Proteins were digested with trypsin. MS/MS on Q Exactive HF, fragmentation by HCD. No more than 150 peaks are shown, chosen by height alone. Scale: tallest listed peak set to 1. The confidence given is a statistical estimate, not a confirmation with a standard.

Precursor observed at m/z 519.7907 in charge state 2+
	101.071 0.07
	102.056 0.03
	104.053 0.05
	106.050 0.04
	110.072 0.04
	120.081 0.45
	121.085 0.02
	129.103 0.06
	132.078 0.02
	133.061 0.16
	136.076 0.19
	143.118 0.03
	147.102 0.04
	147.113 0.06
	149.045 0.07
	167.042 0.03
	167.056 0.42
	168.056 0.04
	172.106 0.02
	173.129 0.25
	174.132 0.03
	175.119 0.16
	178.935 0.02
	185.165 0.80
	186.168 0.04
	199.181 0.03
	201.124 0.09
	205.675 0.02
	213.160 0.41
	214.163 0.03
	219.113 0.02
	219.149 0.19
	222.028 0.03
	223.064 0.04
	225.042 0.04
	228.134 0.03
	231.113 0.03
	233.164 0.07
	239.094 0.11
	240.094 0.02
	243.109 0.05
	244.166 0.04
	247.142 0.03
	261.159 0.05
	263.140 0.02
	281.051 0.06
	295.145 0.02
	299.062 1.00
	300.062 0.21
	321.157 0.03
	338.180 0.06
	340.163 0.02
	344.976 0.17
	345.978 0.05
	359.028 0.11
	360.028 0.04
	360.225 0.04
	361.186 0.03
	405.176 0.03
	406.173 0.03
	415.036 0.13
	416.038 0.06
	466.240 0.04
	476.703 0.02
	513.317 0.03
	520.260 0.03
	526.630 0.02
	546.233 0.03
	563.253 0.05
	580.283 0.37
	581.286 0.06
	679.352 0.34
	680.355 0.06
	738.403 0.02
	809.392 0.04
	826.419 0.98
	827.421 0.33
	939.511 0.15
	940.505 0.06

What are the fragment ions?
175.119 y1 +R
338.180 y2 +Y
466.240 y3 +Q
580.283 y4 +N
679.352 y5 +V
826.419 y6 +F
939.511 y7 +L
213.160 b2 +VL
360.225 b3 +F
321.157 y2-NH3
563.253 y4-NH3
809.392 y6-NH3
185.165 a2
219.149 int FV-CO
233.164 int LF-CO
243.109 int NQ
247.142 int FV
261.159 int LF
361.186 int FVN
406.173 int NQY
101.071 imm. Q
120.081 imm. F
136.076 imm. Y
121.085 imm. F 13C
186.168 a2 13C
214.163 b2 13C
581.286 y4 13C
680.355 y5 13C
827.421 y6 13C

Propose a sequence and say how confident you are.
VLFVNQYR - 0.99

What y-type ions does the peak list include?
y1, y2, y3, y4, y5, y6 and y7.

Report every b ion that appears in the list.
b2 and b3.

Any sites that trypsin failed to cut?
None present.